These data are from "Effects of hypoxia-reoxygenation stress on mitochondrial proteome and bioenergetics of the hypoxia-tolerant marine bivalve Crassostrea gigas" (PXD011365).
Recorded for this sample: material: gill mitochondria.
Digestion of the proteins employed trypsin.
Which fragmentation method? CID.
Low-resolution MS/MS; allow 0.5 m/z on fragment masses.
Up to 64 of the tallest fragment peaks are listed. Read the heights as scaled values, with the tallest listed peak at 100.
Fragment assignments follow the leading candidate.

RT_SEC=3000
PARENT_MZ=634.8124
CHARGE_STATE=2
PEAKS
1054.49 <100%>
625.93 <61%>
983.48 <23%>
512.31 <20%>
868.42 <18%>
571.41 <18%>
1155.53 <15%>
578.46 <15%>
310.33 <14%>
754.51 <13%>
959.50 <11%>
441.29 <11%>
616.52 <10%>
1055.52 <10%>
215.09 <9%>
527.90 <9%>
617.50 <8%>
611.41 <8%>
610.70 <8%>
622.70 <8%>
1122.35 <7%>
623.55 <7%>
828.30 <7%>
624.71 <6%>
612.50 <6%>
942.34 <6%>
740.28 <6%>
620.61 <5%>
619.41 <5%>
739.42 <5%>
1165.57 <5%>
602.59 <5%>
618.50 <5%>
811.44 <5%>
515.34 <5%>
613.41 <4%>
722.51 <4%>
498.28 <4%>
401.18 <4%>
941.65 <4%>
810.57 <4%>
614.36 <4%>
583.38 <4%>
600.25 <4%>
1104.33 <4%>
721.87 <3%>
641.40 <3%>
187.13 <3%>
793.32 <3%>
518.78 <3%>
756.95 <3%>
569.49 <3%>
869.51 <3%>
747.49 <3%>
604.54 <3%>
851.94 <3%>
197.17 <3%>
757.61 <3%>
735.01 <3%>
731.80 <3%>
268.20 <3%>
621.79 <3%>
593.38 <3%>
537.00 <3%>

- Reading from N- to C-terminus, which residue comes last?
  Lysine, i.e. K.

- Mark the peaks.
  187.13 → a2
197.17 → b2-H2O
215.09 → b2
268.20 → b3-H2O
310.33 → y2
401.18 → b4
441.29 → y3
498.28 → b5-NH3
512.31 → y4
515.34 → b5
527.90 → y9++
578.46 → y10++
611.41 → b6-NH3
625.93 → parent-H2O++
641.40 → y5
739.42 → b7-H2O
740.28 → b7-NH3
754.51 → y6
811.44 → b8-NH3
828.30 → b8
868.42 → y7
869.51 → y7 iso1
942.34 → b9-NH3
959.50 → b9
983.48 → y8
1054.49 → y9
1055.52 → y9 iso1
1155.53 → y10

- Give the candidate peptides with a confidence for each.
  #1 ITADNLEAMYK, 99%

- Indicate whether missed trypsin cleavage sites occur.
  It has none.

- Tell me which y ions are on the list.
  y2, y3, y4, y5, y6, y7, y8, y9 and y10.

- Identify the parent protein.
  Large ribosomal subunit protein uL18 (CGI_10027192, K1RPF7), residues 441 to 451 (other genes whose proteins hold it: 6).